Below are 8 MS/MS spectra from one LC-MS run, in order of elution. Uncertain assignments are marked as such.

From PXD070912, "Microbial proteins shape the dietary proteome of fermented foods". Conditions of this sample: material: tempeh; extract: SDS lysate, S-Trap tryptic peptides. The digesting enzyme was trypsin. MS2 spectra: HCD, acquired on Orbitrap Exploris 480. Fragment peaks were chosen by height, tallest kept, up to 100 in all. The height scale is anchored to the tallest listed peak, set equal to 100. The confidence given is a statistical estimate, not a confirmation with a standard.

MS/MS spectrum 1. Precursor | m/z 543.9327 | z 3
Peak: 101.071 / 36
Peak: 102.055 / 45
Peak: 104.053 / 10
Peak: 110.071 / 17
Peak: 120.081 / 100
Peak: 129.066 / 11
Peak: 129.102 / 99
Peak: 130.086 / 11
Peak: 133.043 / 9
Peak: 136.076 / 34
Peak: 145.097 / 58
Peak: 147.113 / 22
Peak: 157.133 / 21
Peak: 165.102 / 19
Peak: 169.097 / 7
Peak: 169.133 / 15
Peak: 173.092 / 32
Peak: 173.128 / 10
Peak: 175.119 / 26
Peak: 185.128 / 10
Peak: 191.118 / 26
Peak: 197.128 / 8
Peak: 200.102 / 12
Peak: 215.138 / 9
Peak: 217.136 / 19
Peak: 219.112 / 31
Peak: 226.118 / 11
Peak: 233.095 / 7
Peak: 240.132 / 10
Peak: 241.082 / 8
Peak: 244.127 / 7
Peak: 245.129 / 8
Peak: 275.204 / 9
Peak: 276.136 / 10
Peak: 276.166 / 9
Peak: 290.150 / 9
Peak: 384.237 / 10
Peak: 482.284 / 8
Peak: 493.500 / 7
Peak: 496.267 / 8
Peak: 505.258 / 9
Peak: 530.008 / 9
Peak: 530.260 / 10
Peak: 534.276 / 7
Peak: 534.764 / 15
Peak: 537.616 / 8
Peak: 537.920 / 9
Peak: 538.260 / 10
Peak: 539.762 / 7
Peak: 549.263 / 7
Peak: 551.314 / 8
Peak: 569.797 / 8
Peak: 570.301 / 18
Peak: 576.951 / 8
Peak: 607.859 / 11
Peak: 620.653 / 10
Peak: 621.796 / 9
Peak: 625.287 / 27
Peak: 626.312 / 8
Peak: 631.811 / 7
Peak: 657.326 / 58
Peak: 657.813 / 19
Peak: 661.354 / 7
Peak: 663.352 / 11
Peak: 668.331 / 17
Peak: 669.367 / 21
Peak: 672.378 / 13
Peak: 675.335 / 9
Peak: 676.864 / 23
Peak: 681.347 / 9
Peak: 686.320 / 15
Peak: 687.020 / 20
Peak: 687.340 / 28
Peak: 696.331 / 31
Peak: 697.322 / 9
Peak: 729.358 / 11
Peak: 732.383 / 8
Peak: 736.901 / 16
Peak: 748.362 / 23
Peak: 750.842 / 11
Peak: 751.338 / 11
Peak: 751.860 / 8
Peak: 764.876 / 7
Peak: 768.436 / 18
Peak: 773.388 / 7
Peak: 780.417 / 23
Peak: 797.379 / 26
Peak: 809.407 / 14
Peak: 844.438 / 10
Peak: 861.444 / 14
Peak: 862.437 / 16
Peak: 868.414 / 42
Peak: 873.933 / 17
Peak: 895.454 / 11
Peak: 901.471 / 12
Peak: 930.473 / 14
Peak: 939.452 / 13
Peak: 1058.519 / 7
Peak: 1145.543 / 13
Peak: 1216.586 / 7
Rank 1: TAGSPASYNLYDDKK 99%
Modified residues: none
Elemental formula: C71H108N18O26
Cleavages seen: 11 of 14
Annotation: 129.10 = y(1)-H2O, 130.09 = y(1)-NH3, 136.08 = Y immonium, 145.10 = a(2), 147.11 = y(1), 173.09 = b(2), 244.13 = y(4)-H2O^2+, 275.20 = y(2), 505.26 = y(4), 537.92 = precursor-H2O^3+, 538.26 = precursor-NH3^3+, 657.33 = y(11)^2+, 668.33 = y(5), 729.36 = y(13)^2+, 764.88 = y(14)^2+, 895.45 = y(7), 1058.52 = y(8), 1145.54 = y(9), 1216.59 = y(10)

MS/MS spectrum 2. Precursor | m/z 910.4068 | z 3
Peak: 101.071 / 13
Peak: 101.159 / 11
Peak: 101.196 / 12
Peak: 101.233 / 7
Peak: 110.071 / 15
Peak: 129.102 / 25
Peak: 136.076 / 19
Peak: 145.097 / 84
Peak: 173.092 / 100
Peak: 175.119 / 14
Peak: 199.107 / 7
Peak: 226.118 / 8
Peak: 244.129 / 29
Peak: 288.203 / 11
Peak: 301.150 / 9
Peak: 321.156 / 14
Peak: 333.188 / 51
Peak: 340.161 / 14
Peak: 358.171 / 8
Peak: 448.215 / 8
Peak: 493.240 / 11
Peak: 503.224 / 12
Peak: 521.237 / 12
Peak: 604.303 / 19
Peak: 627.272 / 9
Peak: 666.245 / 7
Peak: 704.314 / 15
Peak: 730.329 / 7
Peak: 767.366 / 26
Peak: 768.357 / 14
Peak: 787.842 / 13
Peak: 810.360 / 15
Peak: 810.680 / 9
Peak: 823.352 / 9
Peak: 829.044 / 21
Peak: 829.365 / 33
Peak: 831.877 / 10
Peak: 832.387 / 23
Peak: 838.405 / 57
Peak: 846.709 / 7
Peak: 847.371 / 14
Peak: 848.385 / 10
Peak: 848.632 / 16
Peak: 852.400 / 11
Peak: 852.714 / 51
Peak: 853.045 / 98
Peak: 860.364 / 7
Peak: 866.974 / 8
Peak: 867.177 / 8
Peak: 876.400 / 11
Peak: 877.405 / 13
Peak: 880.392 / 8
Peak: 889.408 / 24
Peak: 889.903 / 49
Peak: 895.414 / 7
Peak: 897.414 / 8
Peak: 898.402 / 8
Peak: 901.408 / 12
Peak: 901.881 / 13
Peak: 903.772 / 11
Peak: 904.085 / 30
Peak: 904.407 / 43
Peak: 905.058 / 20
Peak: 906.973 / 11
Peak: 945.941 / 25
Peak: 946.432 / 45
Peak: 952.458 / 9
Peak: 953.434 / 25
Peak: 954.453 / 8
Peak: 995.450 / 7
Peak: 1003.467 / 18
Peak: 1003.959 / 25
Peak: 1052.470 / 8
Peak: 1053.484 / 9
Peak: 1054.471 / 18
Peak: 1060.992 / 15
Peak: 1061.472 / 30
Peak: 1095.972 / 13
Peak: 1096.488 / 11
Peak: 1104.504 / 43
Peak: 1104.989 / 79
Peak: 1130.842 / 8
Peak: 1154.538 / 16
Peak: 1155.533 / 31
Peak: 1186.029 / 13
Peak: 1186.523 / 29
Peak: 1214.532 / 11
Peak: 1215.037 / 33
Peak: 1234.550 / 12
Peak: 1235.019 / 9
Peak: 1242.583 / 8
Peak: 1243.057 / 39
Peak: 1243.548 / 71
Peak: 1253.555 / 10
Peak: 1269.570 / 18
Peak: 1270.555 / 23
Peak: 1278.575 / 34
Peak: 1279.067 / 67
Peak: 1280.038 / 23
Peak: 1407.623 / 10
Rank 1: TAAGGYSDDIN[Deamidated]KQHDTTN[Deamidated]AYGVDTGR 90%
Modified residues: deamidation on N11 and deamidation on N18
Elemental formula: C112H169N33O47
Cleavages seen: 21 of 25
Annotation: 101.07 = Q immonium, 110.07 = H immonium, 136.08 = Y immonium, 145.10 = a(2), 173.09 = b(2), 175.12 = y(1), 226.12 = b(3)-H2O, 244.13 = b(3), 301.15 = b(4), 333.19 = y(3), 340.16 = b(5)-H2O, 358.17 = b(5), 448.22 = y(4), 493.24 = a(6), 503.22 = b(6)-H2O, 521.24 = b(6), 604.30 = y(6), 627.27 = y(12)-NH3^2+, 704.31 = y(13)^2+, 730.33 = b(14)^2+, 767.37 = y(7), 787.84 = b(15)^2+, 829.37 = b(16)-H2O^2+, 832.39 = y(15)^2+, 838.41 = y(8), 853.05 = y(24)^3+, 889.90 = y(16)^2+, 904.41 = precursor-H2O^3+, 946.43 = y(17)^2+, 953.43 = y(9), 995.45 = y(18)-NH3^2+, 1003.96 = y(18)^2+, 1052.47 = y(19)-H2O^2+, 1054.47 = y(10), 1061.47 = y(19)^2+, 1095.97 = y(20)-H2O^2+, 1096.49 = y(20)-NH3^2+, 1104.99 = y(20)^2+, 1155.53 = y(11), 1186.52 = y(21)^2+, 1215.04 = y(22)^2+, 1234.55 = y(23)-H2O^2+, 1235.02 = y(23)-NH3^2+, 1243.55 = y(23)^2+, 1270.56 = y(12), 1279.07 = y(24)^2+, 1407.62 = y(13)

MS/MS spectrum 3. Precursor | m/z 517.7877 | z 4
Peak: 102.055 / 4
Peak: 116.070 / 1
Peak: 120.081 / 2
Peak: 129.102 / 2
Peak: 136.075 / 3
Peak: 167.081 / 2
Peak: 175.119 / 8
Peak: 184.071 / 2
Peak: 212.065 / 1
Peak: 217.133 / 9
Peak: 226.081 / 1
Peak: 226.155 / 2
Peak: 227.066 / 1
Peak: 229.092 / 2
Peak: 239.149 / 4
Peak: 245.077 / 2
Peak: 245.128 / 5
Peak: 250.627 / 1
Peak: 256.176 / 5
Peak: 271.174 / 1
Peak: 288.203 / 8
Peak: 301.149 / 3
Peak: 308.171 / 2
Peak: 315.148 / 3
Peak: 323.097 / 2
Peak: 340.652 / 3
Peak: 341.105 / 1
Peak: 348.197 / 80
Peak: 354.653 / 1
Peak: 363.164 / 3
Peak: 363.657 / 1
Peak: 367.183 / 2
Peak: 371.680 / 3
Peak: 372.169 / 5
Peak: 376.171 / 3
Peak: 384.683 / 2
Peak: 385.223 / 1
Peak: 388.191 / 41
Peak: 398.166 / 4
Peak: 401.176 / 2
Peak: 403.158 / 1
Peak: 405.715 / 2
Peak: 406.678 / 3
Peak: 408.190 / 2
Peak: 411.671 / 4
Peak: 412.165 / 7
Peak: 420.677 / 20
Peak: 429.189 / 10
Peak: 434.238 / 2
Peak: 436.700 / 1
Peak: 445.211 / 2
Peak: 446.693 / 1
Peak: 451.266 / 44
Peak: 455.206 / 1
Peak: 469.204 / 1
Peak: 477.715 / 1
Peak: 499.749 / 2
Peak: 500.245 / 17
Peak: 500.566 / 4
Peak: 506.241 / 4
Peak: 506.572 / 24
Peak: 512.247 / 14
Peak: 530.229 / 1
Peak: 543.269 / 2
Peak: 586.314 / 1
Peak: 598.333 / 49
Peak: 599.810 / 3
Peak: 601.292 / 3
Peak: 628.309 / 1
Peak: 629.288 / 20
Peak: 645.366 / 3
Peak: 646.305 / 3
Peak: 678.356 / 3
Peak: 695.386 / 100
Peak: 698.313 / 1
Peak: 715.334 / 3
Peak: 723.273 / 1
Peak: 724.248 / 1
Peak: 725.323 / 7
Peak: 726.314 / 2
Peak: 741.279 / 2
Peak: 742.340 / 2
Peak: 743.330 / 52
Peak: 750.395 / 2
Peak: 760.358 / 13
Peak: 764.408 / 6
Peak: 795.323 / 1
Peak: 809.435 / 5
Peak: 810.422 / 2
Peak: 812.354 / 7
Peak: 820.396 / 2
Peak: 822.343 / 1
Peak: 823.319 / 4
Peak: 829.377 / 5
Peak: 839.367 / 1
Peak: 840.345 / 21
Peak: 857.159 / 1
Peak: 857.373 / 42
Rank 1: not identified

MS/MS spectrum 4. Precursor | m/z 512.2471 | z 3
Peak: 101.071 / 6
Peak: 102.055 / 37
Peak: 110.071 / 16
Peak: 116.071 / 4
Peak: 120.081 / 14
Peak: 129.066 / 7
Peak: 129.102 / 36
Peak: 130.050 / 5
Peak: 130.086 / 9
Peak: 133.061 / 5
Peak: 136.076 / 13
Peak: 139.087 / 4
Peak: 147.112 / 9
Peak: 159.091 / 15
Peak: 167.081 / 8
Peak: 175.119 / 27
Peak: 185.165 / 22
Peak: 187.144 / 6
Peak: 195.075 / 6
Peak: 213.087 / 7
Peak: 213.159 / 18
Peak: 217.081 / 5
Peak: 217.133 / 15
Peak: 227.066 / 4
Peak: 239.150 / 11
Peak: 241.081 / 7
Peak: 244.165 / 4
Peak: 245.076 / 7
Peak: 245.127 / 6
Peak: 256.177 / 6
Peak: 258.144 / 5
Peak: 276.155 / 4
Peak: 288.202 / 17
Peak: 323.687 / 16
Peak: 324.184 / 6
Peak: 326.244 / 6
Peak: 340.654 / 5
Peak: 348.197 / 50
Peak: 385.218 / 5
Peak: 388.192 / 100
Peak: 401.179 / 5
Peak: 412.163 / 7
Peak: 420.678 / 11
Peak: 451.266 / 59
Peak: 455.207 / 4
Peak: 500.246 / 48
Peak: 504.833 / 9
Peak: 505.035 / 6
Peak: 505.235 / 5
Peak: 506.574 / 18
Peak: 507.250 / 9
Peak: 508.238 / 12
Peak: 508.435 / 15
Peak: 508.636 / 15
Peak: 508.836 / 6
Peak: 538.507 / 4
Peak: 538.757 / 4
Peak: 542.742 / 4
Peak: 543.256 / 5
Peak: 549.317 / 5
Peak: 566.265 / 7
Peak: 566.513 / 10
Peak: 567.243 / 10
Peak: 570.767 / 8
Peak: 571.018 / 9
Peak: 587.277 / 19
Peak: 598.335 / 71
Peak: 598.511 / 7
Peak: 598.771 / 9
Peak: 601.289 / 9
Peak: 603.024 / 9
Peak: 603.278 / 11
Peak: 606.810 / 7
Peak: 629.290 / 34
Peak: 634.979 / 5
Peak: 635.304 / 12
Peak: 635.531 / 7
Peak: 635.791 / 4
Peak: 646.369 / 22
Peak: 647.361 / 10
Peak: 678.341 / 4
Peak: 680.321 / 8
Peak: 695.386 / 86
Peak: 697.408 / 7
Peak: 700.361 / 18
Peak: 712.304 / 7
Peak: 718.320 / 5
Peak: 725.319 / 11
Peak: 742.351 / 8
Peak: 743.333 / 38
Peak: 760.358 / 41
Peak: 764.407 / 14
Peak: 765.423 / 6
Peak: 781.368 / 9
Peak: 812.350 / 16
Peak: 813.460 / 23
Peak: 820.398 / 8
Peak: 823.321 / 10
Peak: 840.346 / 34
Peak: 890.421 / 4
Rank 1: VREDENN[Ammonia-loss]PFYLR 75%; or none of these 25%
Annotation: 102.06 = E immonium, 120.08 = b(2)-NH3^2+, 136.08 = Y immonium, 167.08 = internal N[Ammonia-loss]P-CO, 175.12 = y(1), 195.08 = internal N[Ammonia-loss]P, 217.08 = internal ED-CO, 217.13 = internal PF-CO, 227.07 = internal ED-H2O, 239.15 = b(2)-NH3, 245.08 = internal ED, 245.13 = internal PF, 256.18 = b(2), 288.20 = y(2), 348.20 = y(5)^2+, 385.22 = b(3), 388.19 = y(6)-NH3^2+, 401.18 = internal RED, 412.16 = b(7)-NH3^2+, 420.68 = b(7)^2+, 451.27 = y(3), 500.25 = b(4), 506.57 = precursor-NH3^3+, 542.74 = b(9)^2+, 567.24 = y(9)-NH3^2+, 598.34 = y(4), 629.29 = b(5), 695.39 = y(5), 725.32 = b(6)-H2O, 743.33 = b(6), 812.35 = a(7), 823.32 = b(7)-NH3, 840.35 = b(7)

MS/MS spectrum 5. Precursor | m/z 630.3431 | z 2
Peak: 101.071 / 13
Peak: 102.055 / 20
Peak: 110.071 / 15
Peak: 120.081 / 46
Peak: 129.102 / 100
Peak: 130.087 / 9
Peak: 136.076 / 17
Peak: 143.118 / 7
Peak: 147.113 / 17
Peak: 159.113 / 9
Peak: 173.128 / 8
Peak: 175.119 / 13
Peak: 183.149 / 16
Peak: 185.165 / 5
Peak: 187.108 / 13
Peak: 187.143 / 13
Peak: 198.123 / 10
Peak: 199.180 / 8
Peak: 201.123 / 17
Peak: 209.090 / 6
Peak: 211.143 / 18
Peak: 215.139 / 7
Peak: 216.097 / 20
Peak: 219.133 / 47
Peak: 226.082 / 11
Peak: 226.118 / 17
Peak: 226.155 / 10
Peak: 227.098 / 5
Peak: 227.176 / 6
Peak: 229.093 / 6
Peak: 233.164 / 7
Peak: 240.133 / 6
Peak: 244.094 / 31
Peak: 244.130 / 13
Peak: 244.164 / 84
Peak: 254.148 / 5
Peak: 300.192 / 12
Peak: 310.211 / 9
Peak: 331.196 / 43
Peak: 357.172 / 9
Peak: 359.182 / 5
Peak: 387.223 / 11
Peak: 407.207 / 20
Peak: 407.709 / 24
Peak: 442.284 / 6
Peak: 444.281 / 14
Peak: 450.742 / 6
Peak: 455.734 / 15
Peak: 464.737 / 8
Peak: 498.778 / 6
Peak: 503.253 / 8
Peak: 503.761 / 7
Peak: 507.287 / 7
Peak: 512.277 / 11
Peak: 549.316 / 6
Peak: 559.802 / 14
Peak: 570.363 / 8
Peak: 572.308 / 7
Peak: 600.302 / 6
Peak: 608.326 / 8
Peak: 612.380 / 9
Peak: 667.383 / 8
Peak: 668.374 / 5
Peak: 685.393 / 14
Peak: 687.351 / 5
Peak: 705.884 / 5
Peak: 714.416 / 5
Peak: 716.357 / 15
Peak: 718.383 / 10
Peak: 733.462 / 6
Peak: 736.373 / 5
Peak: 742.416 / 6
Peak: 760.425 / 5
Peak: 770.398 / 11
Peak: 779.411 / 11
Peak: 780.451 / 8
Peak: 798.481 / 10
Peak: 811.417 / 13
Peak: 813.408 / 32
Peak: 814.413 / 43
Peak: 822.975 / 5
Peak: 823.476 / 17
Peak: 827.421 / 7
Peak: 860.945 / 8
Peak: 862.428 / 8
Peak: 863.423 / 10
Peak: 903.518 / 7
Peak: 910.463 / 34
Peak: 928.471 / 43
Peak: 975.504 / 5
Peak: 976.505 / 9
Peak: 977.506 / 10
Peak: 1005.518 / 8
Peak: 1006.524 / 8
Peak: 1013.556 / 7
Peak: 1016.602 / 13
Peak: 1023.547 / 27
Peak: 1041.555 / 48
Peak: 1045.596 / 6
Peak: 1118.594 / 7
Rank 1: NELDKGIGTIIS 99%
Modified residues: none
Elemental formula: C54H94N14O20
Cleavages seen: 7 of 11
Annotation: 102.06 = E immonium, 201.12 = y(2)-H2O, 216.10 = a(2), 219.13 = y(2), 226.08 = b(2)-H2O, 244.09 = b(2), 357.17 = b(3), 455.73 = b(9)-H2O^2+, 464.74 = b(9)^2+, 512.28 = b(10)-H2O^2+, 600.30 = b(5), 770.40 = b(7), 827.42 = b(8), 903.52 = y(9), 910.46 = b(9)-H2O, 928.47 = b(9), 1013.56 = a(10), 1016.60 = y(10), 1023.55 = b(10)-H2O, 1041.56 = b(10)

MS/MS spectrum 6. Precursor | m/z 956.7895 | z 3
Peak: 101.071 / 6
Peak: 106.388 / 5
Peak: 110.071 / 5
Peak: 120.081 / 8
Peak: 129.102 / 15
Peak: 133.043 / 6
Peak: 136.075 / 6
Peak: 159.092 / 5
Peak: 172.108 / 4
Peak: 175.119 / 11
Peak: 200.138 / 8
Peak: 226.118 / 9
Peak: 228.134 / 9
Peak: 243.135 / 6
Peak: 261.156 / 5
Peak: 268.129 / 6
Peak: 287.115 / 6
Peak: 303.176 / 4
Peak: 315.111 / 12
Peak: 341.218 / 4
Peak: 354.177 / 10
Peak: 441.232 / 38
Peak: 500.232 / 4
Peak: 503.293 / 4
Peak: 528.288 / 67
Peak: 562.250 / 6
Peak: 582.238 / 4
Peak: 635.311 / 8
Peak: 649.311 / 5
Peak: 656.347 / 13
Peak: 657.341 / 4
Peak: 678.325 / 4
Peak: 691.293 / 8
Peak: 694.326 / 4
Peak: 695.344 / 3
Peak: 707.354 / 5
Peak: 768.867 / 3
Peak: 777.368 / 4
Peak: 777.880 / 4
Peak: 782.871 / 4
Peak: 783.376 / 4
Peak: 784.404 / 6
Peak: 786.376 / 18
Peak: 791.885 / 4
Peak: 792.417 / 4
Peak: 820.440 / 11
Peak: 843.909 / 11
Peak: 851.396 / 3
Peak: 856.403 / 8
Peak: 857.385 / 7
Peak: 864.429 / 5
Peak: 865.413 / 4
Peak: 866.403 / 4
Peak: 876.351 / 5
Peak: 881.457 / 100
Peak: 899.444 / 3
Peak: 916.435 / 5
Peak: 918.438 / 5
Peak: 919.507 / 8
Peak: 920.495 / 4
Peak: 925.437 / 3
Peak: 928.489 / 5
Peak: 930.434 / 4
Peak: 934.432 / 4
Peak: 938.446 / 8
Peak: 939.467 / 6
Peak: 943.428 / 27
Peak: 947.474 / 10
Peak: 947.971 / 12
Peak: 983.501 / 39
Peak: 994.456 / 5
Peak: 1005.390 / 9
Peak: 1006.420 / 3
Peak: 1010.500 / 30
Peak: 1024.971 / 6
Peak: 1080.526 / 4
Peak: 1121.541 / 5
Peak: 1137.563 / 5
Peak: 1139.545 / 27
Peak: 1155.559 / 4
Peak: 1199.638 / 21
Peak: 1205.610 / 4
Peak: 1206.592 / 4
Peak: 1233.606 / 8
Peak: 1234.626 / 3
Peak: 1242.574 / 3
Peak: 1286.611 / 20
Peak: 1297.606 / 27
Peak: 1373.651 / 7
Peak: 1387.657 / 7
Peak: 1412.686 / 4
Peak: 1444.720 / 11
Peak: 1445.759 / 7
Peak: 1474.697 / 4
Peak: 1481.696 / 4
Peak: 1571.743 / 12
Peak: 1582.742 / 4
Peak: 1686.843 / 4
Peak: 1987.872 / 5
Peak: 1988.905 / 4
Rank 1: GKGIFGM[Oxidation]IYPGC[Carbamidomethyl]PSTFEEPQQPQQR 98%
Modified residues: oxidation on M7 and carbamidomethylation on C12
Elemental formula: C126H190N34O39S2
Cleavages seen: 17 of 24
Annotation: 101.07 = Q immonium, 120.08 = F immonium, 133.04 = C(cam) immonium, 136.08 = Y immonium, 175.12 = y(1), 226.12 = b(3)-NH3, 303.18 = y(2), 315.11 = internal PGC[Carbamidomethyl], 354.18 = b(7)^2+, 441.23 = y(7)^2+, 503.29 = b(5), 528.29 = y(4), 562.25 = internal PSTFE, 649.31 = b(12)^2+, 656.35 = y(5), 691.29 = internal PSTFEE, 694.33 = y(11)^2+, 707.35 = b(7), 777.37 = y(13)-H2O^2+, 782.87 = b(15)-H2O^2+, 783.38 = b(15)-H2O^2+ isotope, 784.40 = y(6), 786.38 = y(13)^2+, 820.44 = b(8), 856.40 = b(16)-H2O^2+, 857.39 = y(14)-H2O^2+, 864.43 = y(7)-NH3, 865.41 = b(16)^2+, 866.40 = y(14)^2+, 881.46 = y(7), 919.51 = b(9)-CH4SO, 934.43 = y(16)-H2O^2+, 943.43 = y(16)^2+, 983.50 = b(9), 994.46 = b(18)^2+, 1010.50 = y(8), 1024.97 = y(17)^2+, 1121.54 = y(9)-H2O, 1137.56 = b(11), 1139.55 = y(9), 1233.61 = b(12)-CH4SO, 1286.61 = y(10), 1297.61 = b(12), 1387.66 = y(11), 1474.70 = y(12), 1481.70 = b(14), 1571.74 = y(13), 1582.74 = b(15), 1987.87 = b(18)

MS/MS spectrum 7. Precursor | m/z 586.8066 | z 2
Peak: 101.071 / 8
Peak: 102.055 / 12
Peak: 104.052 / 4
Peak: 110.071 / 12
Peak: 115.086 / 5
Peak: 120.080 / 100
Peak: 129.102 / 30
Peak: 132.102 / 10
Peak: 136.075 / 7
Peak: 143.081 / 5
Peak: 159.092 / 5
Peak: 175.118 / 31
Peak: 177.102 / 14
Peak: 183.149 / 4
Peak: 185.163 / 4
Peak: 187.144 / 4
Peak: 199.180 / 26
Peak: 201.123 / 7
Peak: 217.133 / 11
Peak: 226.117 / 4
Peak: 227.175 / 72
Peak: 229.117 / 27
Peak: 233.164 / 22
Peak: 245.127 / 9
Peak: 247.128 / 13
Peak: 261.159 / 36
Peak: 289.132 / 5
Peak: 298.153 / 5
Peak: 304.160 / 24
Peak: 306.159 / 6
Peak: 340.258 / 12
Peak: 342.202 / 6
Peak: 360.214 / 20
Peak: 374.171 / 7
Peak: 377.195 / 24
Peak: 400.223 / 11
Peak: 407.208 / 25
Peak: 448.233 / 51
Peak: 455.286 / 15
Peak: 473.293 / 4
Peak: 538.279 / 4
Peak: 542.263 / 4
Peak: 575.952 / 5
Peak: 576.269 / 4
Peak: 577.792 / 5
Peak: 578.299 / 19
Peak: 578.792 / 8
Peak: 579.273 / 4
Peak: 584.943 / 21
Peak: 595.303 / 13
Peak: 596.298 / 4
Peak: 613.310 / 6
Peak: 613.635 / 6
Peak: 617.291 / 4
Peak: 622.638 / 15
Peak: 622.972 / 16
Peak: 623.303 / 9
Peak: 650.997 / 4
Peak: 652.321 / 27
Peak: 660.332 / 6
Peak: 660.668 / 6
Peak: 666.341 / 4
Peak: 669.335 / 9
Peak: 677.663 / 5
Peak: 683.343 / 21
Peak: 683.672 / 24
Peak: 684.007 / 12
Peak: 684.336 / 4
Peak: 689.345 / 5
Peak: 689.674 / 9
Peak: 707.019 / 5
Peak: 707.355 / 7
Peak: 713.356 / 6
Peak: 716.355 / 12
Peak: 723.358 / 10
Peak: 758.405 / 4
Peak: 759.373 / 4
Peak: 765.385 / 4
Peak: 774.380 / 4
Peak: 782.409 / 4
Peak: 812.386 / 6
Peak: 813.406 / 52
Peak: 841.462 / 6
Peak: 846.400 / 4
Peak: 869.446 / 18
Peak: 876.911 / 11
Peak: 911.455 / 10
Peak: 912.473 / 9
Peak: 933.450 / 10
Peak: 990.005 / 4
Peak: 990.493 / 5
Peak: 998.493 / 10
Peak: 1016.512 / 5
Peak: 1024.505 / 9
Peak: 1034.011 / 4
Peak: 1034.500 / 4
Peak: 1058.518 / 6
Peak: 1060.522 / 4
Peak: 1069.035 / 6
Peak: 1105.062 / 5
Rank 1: PFELPREER 50%; or none of these 50%
Annotation: 102.06 = E immonium, 120.08 = F immonium, 175.12 = y(1), 217.13 = a(2), 245.13 = b(2), 304.16 = y(2), 374.17 = b(3), 400.22 = y(6)^2+, 538.28 = y(8)^2+, 669.34 = y(5)-NH3, 782.41 = y(6)-NH3, 869.45 = b(7), 911.46 = y(7)-NH3, 998.49 = b(8), 1058.52 = y(8)-NH3

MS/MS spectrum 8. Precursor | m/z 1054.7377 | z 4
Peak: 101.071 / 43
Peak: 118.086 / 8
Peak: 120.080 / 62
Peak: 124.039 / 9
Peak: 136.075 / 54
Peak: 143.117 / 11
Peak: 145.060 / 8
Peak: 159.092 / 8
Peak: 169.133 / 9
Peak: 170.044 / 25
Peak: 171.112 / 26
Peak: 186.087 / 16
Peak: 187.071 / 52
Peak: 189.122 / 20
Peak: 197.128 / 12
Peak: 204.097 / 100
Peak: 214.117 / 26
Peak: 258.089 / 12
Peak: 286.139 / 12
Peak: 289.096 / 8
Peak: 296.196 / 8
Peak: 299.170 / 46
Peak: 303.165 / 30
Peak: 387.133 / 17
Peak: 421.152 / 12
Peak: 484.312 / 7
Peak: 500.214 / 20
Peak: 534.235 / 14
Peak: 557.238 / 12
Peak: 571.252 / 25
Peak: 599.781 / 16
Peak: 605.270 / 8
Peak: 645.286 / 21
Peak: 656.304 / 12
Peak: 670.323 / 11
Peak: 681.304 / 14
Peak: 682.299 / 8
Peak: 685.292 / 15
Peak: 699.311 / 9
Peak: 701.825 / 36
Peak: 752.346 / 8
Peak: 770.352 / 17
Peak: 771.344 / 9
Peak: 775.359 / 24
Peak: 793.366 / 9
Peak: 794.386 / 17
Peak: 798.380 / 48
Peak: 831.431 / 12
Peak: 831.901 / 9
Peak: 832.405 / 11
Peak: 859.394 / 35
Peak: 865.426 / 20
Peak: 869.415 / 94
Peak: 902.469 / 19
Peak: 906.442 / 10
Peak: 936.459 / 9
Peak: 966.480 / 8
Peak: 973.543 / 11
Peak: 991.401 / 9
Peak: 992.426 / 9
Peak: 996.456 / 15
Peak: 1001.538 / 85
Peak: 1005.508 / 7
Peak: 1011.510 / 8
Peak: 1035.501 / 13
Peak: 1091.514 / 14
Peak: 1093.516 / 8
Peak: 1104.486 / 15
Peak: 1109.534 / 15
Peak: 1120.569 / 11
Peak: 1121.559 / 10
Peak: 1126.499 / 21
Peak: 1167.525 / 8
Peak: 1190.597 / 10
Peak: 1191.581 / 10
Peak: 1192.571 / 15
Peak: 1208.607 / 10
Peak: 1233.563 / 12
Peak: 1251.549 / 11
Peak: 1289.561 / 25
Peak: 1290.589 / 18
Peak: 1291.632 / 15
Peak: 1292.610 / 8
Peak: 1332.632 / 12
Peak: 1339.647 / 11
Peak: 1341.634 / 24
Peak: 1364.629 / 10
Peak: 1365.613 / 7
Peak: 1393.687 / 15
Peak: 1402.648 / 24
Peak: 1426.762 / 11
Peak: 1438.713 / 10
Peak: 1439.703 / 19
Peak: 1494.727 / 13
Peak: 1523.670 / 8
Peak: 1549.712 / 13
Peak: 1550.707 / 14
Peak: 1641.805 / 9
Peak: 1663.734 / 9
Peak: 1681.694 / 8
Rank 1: VAQPC[Carbamidomethyl]EIAPC[Carbamidomethyl]YLFLATC[Carbamidomethyl]QDSSYFTGQVLHPN[Deamidated]GGMVVNA 90%
Modified residues: carbamidomethylation on C5, carbamidomethylation on C10, carbamidomethylation on C17 and deamidation on N31
Elemental formula: C185H279N47O58S4
Cleavages seen: 18 of 37
Annotation: 101.07 = Q immonium, 120.08 = F immonium, 136.08 = Y immonium, 143.12 = a(2), 171.11 = b(2), 186.09 = y(2)-H2O, 187.07 = y(2)-NH3, 204.10 = y(2), 214.12 = internal VN, 258.09 = internal PC[Carbamidomethyl], 286.14 = y(3)-NH3, 289.10 = internal C[Carbamidomethyl]Q, 299.17 = b(3), 303.17 = y(3), 387.13 = internal PC[Carbamidomethyl]E, 421.15 = internal PC[Carbamidomethyl]Y, 500.21 = internal PC[Carbamidomethyl]EI, 534.24 = internal PC[Carbamidomethyl]YL, 557.24 = internal PN[Deamidated]GGMV, 571.25 = internal PC[Carbamidomethyl]EIA, 681.30 = internal PC[Carbamidomethyl]YLF, 685.29 = b(6), 794.39 = internal PC[Carbamidomethyl]YLFL, 798.38 = b(7), 859.39 = y(9), 869.42 = b(8), 996.46 = y(10), 1109.53 = y(11), 1126.50 = b(10), 1191.58 = y(12)-NH3, 1208.61 = y(12), 1289.56 = b(11), 1393.69 = y(14), 1402.65 = b(12), 1494.73 = y(15), 1549.71 = b(13), 1550.71 = b(13) isotope, 1641.81 = y(16)